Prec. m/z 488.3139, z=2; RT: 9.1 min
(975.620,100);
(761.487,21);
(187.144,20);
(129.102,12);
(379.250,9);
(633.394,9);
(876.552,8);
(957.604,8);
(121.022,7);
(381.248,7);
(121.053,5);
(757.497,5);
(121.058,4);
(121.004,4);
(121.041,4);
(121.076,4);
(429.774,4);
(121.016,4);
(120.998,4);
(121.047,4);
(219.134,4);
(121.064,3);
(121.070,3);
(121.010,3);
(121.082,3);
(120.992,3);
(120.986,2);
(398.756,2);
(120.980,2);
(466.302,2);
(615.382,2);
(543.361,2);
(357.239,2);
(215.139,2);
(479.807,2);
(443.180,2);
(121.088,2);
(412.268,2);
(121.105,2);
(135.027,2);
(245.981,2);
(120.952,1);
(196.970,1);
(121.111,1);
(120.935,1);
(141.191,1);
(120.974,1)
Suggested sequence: TLKKTGKTV
Conf.: almost certain
Chemical formula: C43H82N12O13 | Precursor error: +0.8 ppm | Share of listed intensity explained: 60% | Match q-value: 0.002 | From protein: Copper transport protein ATOX1 (ATOX1, O00244) | Measured neutral mass: 974.613 Da | Order not fixed by the main ion series: T1-L2, K4-K7
Peak assignments:
| m/z | ion |
|---|---|
| 187.144 | a(2) |
| 215.139 | b(2) |
| 219.134 | y(2) |
| 379.250 | b(7)^2+ |
| 381.248 | y(7)^2+ |
| 429.774 | b(8)^2+ |
| 615.382 | y(6)-H2O |
| 633.394 | y(6) |
| 757.497 | b(7) |
| 761.487 | y(7) |
| 975.620 | parent |

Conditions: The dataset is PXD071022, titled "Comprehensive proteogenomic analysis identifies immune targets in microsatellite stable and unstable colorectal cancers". Species sampled: Homo sapiens. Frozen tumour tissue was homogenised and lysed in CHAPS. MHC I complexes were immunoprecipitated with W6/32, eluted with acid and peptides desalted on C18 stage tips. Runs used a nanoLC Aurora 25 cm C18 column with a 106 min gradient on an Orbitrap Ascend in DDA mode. The sample: material: primary tumor tissue (colon); clinical group: colorectal adenocarcinoma; extract: HLA class I peptides (W6/32 immunoprecipitation). Peptides analyzed as is, no protease digest. MS/MS acquired on Orbitrap Ascend.